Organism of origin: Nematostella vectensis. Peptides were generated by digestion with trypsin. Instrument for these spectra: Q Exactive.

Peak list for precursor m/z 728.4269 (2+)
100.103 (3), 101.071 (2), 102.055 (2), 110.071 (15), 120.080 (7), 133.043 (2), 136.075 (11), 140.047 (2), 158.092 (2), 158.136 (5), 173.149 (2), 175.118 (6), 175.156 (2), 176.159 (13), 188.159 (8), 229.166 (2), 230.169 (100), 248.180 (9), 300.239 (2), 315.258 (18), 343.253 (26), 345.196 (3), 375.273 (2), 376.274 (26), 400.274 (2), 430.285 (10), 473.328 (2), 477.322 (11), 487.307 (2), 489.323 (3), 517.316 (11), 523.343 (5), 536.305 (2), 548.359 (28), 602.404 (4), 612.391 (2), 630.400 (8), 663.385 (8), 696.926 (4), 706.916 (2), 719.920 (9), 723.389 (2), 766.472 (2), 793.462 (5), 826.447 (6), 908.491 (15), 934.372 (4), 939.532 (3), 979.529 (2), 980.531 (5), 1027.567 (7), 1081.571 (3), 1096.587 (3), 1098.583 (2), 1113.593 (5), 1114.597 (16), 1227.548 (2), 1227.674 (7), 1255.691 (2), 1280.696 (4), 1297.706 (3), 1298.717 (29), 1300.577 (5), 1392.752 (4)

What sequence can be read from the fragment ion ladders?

Precursor neutral mass is 1454.839 Da (m/z 728.4269, charge state 2+).

We read the y series from the C-terminus, starting from water plus a proton (19.018):
y1 376.274: +357.256 = K(+229.16)
y2 477.322: +101.048 = T
y3 548.359: +71.037 = A
y4 663.385: +115.026 = D
y5 826.447: +163.062 = Y
y6 939.532: +113.085 = L/I
y8 1113.593: +174.061 = a mass that would fit S + S
The whole peptide (MH+) lies 342.25 above the last y ion, matching L/I with the terminal +229.16

Series: b; read from: N-terminus; start: a proton (1.007):
b1 343.253: +342.246 = L/I with the terminal +229.16
b2 430.285: +87.032 = S
b3 517.316: +87.031 = S
b4 630.400: +113.084 = L/I
b5 793.462: +163.062 = Y
b6 908.491: +115.029 = D
b7 979.529: +71.038 = A
Gap from the last b ion to MH+ - H2O: 458.31 = a gap (could be K(+229.16) + T, in either order)

Result: [TMT6plex]-LSSLYDATK[TMT6plex], 1454.839 Da (calculated). Note that the steps do not separate L from I.

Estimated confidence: 0.99
Interpreted peaks:
230.169: cleaved tag
548.359: y3
376.274: y1
343.253: b1
315.258: a1
908.491: b6
517.316: b3
136.075: imm Y
477.322: y2
430.285: b2
663.385: y4
630.400: b4
826.447: y5
1113.593: y8
793.462: b5
602.404: a4
939.532: y6
489.323: a3
979.529: b7
612.391: b4-18